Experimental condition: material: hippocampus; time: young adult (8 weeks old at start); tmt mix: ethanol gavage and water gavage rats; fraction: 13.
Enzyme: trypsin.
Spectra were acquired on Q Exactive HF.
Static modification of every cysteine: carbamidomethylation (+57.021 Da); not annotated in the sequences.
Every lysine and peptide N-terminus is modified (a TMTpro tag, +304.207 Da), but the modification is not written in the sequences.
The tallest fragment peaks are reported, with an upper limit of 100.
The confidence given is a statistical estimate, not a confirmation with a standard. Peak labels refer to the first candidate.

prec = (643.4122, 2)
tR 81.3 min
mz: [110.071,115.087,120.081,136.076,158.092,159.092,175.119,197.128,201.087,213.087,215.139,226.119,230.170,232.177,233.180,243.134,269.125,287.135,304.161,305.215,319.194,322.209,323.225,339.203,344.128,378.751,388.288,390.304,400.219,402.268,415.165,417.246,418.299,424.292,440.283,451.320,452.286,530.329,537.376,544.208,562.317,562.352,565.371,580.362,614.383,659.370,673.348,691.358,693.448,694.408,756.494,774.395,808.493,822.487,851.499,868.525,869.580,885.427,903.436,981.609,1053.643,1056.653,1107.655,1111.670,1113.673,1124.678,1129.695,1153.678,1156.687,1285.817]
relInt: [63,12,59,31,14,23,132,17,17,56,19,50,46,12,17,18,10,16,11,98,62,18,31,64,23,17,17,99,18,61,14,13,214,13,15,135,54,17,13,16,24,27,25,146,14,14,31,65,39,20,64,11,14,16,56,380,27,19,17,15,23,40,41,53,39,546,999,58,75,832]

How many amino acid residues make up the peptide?
Length: 8 residues.

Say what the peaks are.
158.092 is y1-NH3+; 175.119 is y1+; 287.135 is y2-NH3+; 304.161 is y2+; 305.215 is whole tag; 322.209 is y5++; 339.203 is int. PQL; 390.304 is a1+; 400.219 is y3-NH3+; 417.246 is y3+; 418.299 is b1+; 452.286 is int. PQLL; 530.329 is y4+; 565.371 is int. PQLLL; 694.408 is int. PQLLLE; 756.494 is b4+; 851.499 is y7-NH3+; 868.525 is y7+; 869.580 is b5+; 1285.817 is p+

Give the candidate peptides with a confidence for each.
IPQLLLER
Estimated confidence: 99%